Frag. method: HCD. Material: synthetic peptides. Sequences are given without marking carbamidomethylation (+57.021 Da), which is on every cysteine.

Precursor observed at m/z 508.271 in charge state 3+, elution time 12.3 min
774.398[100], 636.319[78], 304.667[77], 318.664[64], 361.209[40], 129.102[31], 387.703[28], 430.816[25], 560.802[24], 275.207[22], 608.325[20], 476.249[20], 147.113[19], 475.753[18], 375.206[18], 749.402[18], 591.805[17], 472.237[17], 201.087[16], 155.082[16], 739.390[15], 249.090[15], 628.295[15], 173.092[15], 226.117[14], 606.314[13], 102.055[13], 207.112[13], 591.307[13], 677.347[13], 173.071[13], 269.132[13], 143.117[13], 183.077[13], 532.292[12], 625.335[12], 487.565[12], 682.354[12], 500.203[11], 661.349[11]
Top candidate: HRENVIPADSEKK
Confidence: 0.99
Formula: C64H107N21O22 | Intensity explained: 51% | Cleavages seen: 7 of 12
Identified fragments: y_1 147.11; y_2 275.21; y_5 606.31; y_6 677.35; y_7 774.40; y_7^2+ 387.70; b_4^2+ 269.13; b_5 636.32; b_5^2+ 318.66; b_6 749.40; b_6^2+ 375.21; y_1-H2O 129.10; a_5 608.33; int. PADSE 500.20; int. PADSEK 628.30; immonium E 102.06